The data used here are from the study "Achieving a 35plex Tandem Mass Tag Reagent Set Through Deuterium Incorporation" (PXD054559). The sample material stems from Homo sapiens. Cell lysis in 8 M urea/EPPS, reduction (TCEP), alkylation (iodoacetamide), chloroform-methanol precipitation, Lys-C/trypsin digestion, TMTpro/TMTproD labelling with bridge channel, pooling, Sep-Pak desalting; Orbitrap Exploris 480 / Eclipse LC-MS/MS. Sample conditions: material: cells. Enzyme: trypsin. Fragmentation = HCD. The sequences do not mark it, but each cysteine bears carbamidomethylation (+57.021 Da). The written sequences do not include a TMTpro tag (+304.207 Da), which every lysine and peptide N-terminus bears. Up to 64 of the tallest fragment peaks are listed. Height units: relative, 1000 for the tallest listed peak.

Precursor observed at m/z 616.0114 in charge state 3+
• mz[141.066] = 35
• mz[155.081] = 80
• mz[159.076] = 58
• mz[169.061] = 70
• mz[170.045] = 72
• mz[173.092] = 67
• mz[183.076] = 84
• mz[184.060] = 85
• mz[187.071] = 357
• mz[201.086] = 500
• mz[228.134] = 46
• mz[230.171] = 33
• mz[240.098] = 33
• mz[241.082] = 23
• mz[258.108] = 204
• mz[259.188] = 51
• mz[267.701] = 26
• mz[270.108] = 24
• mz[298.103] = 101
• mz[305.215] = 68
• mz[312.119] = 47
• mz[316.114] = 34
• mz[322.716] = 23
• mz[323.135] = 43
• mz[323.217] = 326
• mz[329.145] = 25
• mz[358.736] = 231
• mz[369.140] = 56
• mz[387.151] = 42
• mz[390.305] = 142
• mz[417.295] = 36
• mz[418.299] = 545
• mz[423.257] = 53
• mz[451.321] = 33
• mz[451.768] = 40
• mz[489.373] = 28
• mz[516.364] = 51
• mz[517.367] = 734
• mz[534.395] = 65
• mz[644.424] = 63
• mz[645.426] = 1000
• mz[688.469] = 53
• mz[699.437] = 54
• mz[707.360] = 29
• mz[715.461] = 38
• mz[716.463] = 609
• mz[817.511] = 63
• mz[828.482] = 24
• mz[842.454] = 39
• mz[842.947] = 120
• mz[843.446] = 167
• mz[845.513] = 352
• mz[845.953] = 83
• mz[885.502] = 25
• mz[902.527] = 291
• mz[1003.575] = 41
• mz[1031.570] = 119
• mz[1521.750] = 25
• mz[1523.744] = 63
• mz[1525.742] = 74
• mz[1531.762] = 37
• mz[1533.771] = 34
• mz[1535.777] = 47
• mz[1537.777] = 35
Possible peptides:
  IVQAEGEAEAAK with a sodium ion in place of a proton (+21.982 Da); the site is not settled (confidence 0.90)
Protein match: Prohibitin-2 (PHB2, Q99623)
Residues: 225-236
Precursor neutral mass: 1845.012 Da
Peak assignments: 159.076 int EG-CO, 169.061 int EG-H2O, 173.092 int AE-CO, 183.076 int AE-H2O, 187.071 int EG, 201.086 int AE, 228.134 int VQ, 240.098 int AEG-H2O, 258.108 int AEG, 298.103 int EGE-H2O, 305.215 whole tag, 316.114 int EGE, 329.145 int QAE, 387.151 int AEGE, 390.305 a1, 418.299 b1, 451.321 y1, 489.373 a2, 517.367 b2, 645.426 b3, 688.469 a4, 699.437 b4-NH3, 716.463 b4, 817.511 a5, 828.482 b5-NH3, 845.513 b5, 885.502 b6-NH3, 902.527 b6, 1003.575 a7, 1031.570 b7